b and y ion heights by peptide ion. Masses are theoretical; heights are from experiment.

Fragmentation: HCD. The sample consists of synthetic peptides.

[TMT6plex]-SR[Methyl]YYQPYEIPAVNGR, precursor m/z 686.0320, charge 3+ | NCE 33
* 175.119 <5> "y1"
* 232.140 <2> "y2"
* 244.163 <3> "b2 2+"
* 307.174 <22> "y6 2+"
* 346.183 <2> "y3"
* 363.716 <2> "y7 2+"
* 407.226 <4> "b4 2+"
* 445.252 <4> "y4"
* 471.256 <31> "b5 2+"
* 516.289 <8> "y5"
* 519.782 <10> "b6 2+"
* 558.296 <5> "y10 2+"
* 601.314 <18> "b7 2+"
* 613.342 <100> "y6"
* 622.325 <7> "y11 2+"
* 665.835 <87> "b8 2+"
* 722.377 <38> "b9 2+"
* 726.426 <17> "y7"
* 770.904 <2> "b10 2+"
* 806.422 <7> "b11 2+"
* 813.446 <2> "b4"
* 855.468 <15> "y8"
* 855.956 <2> "b12 2+"
* 941.504 <10> "b5"
* 1018.532 <6> "y9"
* 1115.584 <15> "y10"
* 1201.620 <1> "b7"
* 1330.663 <5> "b8"
* 1443.747 <3> "b9"

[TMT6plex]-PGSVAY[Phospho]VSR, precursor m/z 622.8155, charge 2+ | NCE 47
* 175.119 <100> "y1"
* 262.151 <29> "y2"
* 327.223 <2> "b1"
* 361.219 <11> "y3"
* 384.244 <10> "b2"
* 471.276 <39> "b3"
* 570.345 <47> "b4"
* 604.249 <4> "y4"
* 641.382 <65> "b5"
* 675.286 <9> "y5"
* 774.355 <3> "y6"
* 861.387 <5> "y7"
* 884.412 <11> "b6"
* 918.408 <6> "y8"

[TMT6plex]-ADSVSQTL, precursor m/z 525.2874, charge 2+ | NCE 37
* 132.102 <23> "y1"
* 233.150 <38> "y2"
* 301.207 <6> "b1"
* 416.234 <31> "b2"
* 503.266 <100> "b3"
* 602.335 <79> "b4"
* 689.367 <53> "b5"
* 817.425 <27> "b6"

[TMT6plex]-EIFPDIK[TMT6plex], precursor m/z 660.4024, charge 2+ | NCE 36
* 359.213 <74> "b1"
* 376.276 <33> "y1"
* 472.297 <70> "b2"
* 489.360 <82> "y2"
* 604.387 <23> "y3"
* 619.365 <69> "b3"
* 701.440 <100> "y4"
* 831.445 <66> "b5"
* 848.508 <51> "y5"
* 944.529 <15> "b6"
* 961.592 <20> "y6"

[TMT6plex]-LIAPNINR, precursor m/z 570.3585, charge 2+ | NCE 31
* 175.119 <43> "y1"
* 289.162 <4> "y2"
* 343.254 <61> "b1"
* 402.246 <3> "y3"
* 456.338 <47> "b2"
* 527.375 <82> "b3"
* 613.342 <41> "y5"
* 684.379 <56> "y6"
* 738.471 <79> "b5"
* 797.463 <100> "y7"
* 851.555 <26> "b6"
* 965.598 <29> "b7"

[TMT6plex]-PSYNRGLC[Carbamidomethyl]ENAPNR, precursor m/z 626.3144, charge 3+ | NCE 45
* 175.119 <100> "y1"
* 229.130 <24> "y4 2+"
* 289.162 <10> "y2"
* 327.223 <1> "b1"
* 386.215 <46> "y3"
* 414.255 <51> "b2"
* 424.235 <11> "b5 2+"
* 452.746 <5> "b6 2+"
* 457.252 <31> "y4"
* 509.288 <13> "b7 2+"
* 571.295 <43> "y5"
* 577.318 <26> "b3"
* 589.303 <17> "b8 2+"
* 593.791 <3> "y10 2+"
* 653.824 <30> "b9 2+"
* 691.361 <26> "b4"
* 700.337 <23> "y6"
* 710.846 <45> "b10 2+"
* 746.364 <6> "b11 2+"
* 775.860 <2> "y13 2+"
* 851.912 <10> "b13 2+"
* 860.368 <44> "y7"
* 973.452 <13> "y8"
* 1030.474 <45> "y9"

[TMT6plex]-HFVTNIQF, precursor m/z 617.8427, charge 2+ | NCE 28
* 166.086 <4> "y1"
* 294.145 <23> "y2"
* 357.710 <10> "b4 2+"
* 367.229 <6> "b1"
* 407.229 <3> "y3"
* 414.732 <100> "b5 2+"
* 471.274 <64> "b6 2+"
* 514.298 <10> "b2"
* 535.303 <26> "b7 2+"
* 613.366 <26> "b3"
* 714.414 <13> "b4"
* 828.457 <48> "b5"
* 941.541 <42> "b6"
* 1069.599 <3> "b7"